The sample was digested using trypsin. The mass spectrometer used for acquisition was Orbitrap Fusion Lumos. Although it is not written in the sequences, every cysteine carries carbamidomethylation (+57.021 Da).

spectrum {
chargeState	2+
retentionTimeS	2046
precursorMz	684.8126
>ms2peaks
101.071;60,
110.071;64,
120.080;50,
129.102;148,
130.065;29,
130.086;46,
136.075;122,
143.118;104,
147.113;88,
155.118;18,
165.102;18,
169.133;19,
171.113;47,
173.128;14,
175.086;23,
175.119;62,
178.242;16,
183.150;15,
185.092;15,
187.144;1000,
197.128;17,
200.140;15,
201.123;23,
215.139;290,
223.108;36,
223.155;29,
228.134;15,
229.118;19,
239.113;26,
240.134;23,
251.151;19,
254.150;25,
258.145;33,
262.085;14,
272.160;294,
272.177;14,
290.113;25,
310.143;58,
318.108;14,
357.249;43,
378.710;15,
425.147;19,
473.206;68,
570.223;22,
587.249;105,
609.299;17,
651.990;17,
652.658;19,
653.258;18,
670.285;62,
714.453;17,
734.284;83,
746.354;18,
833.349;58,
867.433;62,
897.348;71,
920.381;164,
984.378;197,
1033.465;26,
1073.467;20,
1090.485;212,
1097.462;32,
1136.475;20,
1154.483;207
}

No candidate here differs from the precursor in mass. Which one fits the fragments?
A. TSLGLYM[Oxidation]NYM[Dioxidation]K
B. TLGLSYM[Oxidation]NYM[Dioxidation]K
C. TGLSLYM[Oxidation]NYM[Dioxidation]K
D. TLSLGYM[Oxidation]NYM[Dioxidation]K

Selected: B, TLGLSYM[Oxidation]NYM[Dioxidation]K. The counts of b and y ions that match are 6 for A, 11 for B, 8 for C and 8 for D.

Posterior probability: 0.90
Assigned peaks:
| m/z | ion |
|---|---|
| 187.144 | a(2) |
| 272.160 | b(3) |
| 215.139 | b(2) |
| 1090.485 | y(9)-CH4SO |
| 1154.483 | y(9) |
| 984.378 | y(7) |
| 920.381 | y(7)-CH4SO |
| 129.102 | y(1)-H2O |
| 136.075 | imm. Y |
| 587.249 | y(4) |
| 143.118 | int. LG-CO |
| 147.113 | y(1) |
| 734.284 | y(5) |
| 897.348 | y(6) |
| 473.206 | y(3) |
| 670.285 | y(5)-CH4SO |
| 833.349 | y(6)-CH4SO |
| 310.143 | y(2) |
| 171.113 | int. LG |
| 130.086 | y(1)-NH3 |
| 258.145 | int. GLS |
| 1097.462 | y(8) |
| 1033.465 | y(8)-CH4SO |
| 254.150 | b(3)-H2O |
| 240.134 | int. GLS-H2O |
| 201.123 | int. LS |
| 570.223 | y(4)-NH3 |
| 1136.475 | y(9)-H2O |
| 425.147 | int. YM[Oxidation]N |
| 197.128 | b(2)-H2O |
| 173.128 | int. LS-CO |
| 262.085 | int. M[Oxidation]N |